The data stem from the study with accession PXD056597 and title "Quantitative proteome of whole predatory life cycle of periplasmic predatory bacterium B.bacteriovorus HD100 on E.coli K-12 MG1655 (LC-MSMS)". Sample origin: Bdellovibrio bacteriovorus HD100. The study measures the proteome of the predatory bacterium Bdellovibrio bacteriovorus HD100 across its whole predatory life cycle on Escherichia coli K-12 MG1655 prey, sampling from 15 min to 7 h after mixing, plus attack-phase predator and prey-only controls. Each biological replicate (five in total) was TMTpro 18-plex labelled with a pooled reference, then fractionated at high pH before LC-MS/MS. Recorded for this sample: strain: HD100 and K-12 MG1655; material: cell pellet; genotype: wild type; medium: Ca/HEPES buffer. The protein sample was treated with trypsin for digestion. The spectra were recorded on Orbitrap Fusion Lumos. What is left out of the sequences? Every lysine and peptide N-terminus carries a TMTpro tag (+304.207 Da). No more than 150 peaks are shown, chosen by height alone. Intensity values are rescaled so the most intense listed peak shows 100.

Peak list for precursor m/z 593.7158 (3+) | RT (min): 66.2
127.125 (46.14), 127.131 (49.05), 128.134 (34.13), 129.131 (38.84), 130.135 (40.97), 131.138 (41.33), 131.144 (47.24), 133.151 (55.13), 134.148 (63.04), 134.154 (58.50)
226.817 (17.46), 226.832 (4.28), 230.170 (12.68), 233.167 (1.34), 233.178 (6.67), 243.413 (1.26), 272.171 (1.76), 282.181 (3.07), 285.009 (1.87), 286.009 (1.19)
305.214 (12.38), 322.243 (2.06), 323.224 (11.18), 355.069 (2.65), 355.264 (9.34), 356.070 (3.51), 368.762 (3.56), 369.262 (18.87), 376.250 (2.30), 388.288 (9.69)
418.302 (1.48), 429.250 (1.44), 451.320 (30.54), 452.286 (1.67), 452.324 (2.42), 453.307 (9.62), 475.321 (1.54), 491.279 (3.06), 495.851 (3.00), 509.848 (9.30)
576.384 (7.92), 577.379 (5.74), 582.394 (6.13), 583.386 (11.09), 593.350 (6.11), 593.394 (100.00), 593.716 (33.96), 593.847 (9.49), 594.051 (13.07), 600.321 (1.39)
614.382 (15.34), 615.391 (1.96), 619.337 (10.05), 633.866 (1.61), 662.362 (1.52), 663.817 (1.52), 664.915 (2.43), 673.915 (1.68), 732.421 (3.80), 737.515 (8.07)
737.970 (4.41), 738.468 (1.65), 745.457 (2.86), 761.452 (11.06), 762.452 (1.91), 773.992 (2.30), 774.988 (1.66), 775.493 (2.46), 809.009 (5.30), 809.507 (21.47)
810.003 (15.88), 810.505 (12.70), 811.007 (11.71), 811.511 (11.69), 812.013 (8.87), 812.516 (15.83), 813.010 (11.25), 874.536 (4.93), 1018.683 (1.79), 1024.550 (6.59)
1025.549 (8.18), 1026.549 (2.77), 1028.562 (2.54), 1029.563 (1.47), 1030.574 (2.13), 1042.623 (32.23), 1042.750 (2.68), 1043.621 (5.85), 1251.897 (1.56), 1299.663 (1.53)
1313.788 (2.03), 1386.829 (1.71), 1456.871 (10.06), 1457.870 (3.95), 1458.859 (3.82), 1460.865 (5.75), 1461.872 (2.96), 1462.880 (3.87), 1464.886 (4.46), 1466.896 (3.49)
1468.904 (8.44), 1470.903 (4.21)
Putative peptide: KPALFYK
Confidence: 0.99
Modifications: only the fixed ones | Monoisotopic mass: 1778.1276 Da | Mass error: -1.1 ppm | Share of listed intensity explained: 60% | Bonds covered: 5 of 6 | Source protein: Predicted hydrolase or acyltransferase (Bd3483, Q6MHQ7) | Species: Bdellovibrio bacteriovorus | Residues the ladder does not order: P2-A3
Ion assignments: reporter ion 127.13, reporter ion 127.13, reporter ion 128.13, reporter ion 129.13, reporter ion 130.14, reporter ion 131.14, reporter ion 131.14, reporter ion 133.15, reporter ion 134.15, reporter ion 134.15, int(PAL) 282.18, cleaved tag 305.21, b1++ 369.26, int(PALF) 429.25, y1+ 451.32, y1+ M+1 452.32, b3++ 453.31, b4++ 509.85, b5++ 583.39, precursor+++ 593.72, precursor+++ M+1 594.05, y2+ 614.38, y2+ M+1 615.39, b6++ 664.92, b1+ 737.52, y3+ 761.45, y3+ M+1 762.45, y4+ 874.54, b4+ 1018.68, y6+ 1042.62, y6+ M+1 1043.62